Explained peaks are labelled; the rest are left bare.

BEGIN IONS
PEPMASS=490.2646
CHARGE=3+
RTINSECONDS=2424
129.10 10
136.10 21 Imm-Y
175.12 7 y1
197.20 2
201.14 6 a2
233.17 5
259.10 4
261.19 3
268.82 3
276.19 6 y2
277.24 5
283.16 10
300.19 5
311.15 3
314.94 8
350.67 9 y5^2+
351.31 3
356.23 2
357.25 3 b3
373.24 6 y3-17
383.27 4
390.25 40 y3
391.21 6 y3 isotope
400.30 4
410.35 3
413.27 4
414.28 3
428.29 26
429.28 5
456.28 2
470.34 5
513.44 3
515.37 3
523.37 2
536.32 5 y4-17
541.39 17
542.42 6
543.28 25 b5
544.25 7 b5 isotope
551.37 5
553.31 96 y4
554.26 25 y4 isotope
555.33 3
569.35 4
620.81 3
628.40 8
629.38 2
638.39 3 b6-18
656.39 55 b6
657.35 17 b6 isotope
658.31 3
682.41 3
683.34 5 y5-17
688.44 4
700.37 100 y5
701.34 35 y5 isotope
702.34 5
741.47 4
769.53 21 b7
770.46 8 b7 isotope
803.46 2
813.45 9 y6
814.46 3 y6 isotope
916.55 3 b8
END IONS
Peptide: DIKGEILFYNTR, probability 99%
Modified residues: none | Chemical formula: C67H105N17O20 | Theoretical neutral mass: 1467.7722 Da | Precursor error: -0.1 ppm | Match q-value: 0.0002 | Protein: Extracellular solute-binding protein family 1 (Ccel_2997, B8I8V9) | Precursor neutral mass: 1467.772 Da | Residues whose order the peaks leave open: D1-K3, G4-E5

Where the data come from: Sample details: organism: Ruminiclostridium cellulolyticum + Desulfovibrio vulgaris + Methanospirillum hungatei + Methanosaeta concilii; strain: H10 + Hildenborough + JF-1 + GP6; material: cells (quad-culture cell pellet); medium: modified VM medium with 10 g/L cellulose. Peptides were produced with trypsin as the protease. The peptide ions were fragmented by HCD; the mass spectrometer was LTQ Orbitrap Elite. MS2 resolution: low (0.5 m/z tolerance).